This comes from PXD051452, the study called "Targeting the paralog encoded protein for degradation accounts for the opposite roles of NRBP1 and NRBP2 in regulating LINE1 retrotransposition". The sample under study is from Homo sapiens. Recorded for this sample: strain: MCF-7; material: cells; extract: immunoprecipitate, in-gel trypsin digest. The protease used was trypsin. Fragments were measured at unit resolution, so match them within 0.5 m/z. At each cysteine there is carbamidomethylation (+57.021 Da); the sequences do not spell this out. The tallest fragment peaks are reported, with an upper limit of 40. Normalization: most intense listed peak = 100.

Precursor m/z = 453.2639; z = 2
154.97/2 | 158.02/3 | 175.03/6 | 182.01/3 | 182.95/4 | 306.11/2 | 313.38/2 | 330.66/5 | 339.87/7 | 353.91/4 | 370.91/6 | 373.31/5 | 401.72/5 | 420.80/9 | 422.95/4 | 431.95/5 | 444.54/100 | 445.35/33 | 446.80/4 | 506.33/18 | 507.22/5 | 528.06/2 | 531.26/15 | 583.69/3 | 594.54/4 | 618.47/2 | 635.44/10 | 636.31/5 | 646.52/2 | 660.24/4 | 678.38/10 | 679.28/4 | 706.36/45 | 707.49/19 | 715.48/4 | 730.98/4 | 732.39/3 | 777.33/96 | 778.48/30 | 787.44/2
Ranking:
* KAAEAFLR: 90%
Modifications: none | Chemical formula: C41H68N12O11 | Monoisotopic mass: 904.5131 Da | Observed mass: 904.513 Da | Order not shown by the fragments: A5-L7
Peak assignments: 158.02 = y1-17, 175.03 = y1, 182.01 = b2-18, 182.95 = b2-17, 353.91 = y6^2, 444.54 = precursor-18^2, 506.33 = y4, 507.22 = y4+i, 635.44 = y5, 636.31 = y5+i, 706.36 = y6, 707.49 = y6+i, 777.33 = y7, 778.48 = y7+i